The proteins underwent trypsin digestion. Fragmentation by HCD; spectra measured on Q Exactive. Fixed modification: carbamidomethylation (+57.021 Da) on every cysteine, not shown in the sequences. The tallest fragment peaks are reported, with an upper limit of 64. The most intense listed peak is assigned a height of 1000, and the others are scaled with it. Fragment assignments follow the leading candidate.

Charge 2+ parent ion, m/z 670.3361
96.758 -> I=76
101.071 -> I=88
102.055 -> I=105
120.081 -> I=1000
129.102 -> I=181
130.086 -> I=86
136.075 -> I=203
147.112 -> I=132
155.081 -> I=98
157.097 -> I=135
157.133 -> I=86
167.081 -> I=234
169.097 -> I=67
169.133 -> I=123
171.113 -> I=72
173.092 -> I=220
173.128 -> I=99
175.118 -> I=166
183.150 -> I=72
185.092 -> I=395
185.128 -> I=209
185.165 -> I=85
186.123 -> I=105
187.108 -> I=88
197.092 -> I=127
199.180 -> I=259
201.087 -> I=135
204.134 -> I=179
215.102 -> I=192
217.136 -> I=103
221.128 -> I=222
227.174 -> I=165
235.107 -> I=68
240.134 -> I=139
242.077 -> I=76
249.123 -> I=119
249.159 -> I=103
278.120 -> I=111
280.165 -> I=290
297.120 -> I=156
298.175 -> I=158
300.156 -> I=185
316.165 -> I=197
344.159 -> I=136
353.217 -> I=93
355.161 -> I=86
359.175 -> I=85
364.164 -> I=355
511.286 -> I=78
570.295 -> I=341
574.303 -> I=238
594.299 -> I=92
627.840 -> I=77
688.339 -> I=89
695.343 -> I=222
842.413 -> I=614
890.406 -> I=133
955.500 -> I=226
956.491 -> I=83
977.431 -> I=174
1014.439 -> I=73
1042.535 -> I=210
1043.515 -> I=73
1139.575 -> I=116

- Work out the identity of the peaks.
  y_1 (175.12) | y_5 (594.30) | y_6 (695.34) | y_7 (842.41) | y_8 (955.50) | y_9 (1042.54) | y_10 (1139.58) | y_10^2 (570.30) | b_2 (201.09) | y_3-NH3 (316.17) | a_2 (173.09) | int PSI-H2O (280.17) | int PSI (298.18) | imm E (102.06) | imm F (120.08)

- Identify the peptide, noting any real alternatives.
  1) AEPSIFTFNGTR (0.99)

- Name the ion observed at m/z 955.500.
  The m/z 955.500 peak is y_8, meaning the last 8 residues (IFTFNGTR), charge 1+.

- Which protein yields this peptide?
  PDZ domain-containing protein (TRIADDRAFT_52081, B3RLQ2, Trichoplax adhaerens), residues 220 to 231.

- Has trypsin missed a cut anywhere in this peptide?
  No.

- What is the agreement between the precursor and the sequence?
  Referenced to the computed m/z of 670.3357, the error is +0.6 ppm.